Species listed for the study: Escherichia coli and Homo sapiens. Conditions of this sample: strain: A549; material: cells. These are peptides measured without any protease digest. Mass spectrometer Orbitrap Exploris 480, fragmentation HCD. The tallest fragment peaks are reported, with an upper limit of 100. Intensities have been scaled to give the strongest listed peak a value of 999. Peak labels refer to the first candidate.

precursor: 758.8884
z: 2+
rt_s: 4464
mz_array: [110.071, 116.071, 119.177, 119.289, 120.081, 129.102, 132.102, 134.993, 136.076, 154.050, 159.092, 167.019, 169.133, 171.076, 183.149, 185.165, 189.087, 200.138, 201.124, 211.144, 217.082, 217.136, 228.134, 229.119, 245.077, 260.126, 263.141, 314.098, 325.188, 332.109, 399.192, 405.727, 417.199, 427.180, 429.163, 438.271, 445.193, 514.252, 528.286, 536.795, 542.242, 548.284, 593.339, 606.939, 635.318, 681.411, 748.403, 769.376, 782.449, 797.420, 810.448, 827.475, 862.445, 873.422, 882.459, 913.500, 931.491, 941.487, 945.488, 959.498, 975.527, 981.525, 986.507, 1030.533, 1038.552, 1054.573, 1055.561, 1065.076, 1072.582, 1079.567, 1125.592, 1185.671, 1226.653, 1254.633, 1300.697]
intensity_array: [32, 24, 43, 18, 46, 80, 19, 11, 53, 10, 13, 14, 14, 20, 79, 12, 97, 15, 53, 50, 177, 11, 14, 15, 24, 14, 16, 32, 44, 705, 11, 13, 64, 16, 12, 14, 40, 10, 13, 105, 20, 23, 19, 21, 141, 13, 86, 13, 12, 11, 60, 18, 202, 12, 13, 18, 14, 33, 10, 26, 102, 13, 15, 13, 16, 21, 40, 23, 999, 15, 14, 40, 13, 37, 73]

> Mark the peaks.
132.10 (y1 +L), 263.14 (y2 +M), 548.28 (y4 +RE), 635.32 (y5 +S), 748.40 (y6 +I), 862.45 (y7 +N), 975.53 (y8 +L), 1072.58 (y9 +P), 536.80 (y9^2+), 1185.67 (y10 +L), 593.34 (y10^2+), 1300.70 (y11 +D), 217.08 (b2 +SE), 332.11 (b3 +D), 445.19 (b4 +L), 542.24 (b5 +P), 769.38 (b7 +LN), 882.46 (b8 +I), 1125.59 (b10 +SR), 1254.63 (b11 +E), 1054.57 (y9-H2O), 1055.56 (y9-NH3), 528.29 (y9-NH3^2+), 314.10 (b3-H2O), 427.18 (b4-H2O), 189.09 (a2), 417.20 (a4), 514.25 (a5), 183.15 (int. LP-CO), 200.14 (int. LN-CO), 201.12 (int. IS), 211.14 (int. LP), 228.13 (int. LN), 229.12 (int. DL), 245.08 (int. ED), 325.19 (int. PLN), 438.27 (int. LPLN)

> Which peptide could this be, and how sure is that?
* SEDLPLNISREML - 0.99

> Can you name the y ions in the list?
y1, y2, y4, y5, y6, y7, y8, y9, y10 and y11.

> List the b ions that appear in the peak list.
b2, b3, b4, b5, b7, b8, b10 and b11.